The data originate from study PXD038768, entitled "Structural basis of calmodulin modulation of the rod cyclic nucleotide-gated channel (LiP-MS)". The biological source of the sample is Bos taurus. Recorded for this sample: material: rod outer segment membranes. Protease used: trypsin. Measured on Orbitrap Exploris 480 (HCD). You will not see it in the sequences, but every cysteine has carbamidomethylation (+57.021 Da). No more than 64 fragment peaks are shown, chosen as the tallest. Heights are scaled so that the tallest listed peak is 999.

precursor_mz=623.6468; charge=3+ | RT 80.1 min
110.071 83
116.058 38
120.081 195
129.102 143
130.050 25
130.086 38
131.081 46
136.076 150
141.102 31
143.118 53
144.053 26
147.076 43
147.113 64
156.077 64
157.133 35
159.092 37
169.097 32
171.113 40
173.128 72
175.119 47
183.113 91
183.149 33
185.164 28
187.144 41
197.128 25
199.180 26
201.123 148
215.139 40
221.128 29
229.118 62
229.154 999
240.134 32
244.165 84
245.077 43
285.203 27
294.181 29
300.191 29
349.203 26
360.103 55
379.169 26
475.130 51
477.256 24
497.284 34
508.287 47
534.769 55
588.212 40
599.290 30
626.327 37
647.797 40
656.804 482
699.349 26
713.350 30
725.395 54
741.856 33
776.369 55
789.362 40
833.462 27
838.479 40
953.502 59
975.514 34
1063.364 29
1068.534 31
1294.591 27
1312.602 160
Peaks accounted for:
y2 229.15
y3 300.19
b2 285.20
b4 497.28
b5 626.33
b6 725.40
b7 838.48
b8 953.50
b8^2 477.26
b9 1068.53
b9^2 534.77
b10^2 599.29
b11 1312.60
b11^2 656.80
b12^2 713.35
b13^2 741.86
b11-H2O 1294.59
b11-H2O^2 647.80
b14-H2O^2 776.37
int AP-CO 141.10
int IG-CO 143.12
int AP 169.10
int IG 171.11
int EV-CO 201.12
int EV 229.12
int DE 245.08
int DDE 360.10
int DDED 475.13
Plausible peptides:
  RKPDEVLDDEDIGSAPL 99%
PTMs: none; Formula: C79H129N21O31; Monoisotopic mass: 1867.9163 Da; Error: +1.2 ppm; Share of listed intensity explained: 60%; Bonds covered: 13 of 16; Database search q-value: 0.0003; Source protein: Basigin (BSG, F6RFP6); Taxon: Bos taurus; Order not fixed by the main ion series: R1-K2, P3-D4, P16-L17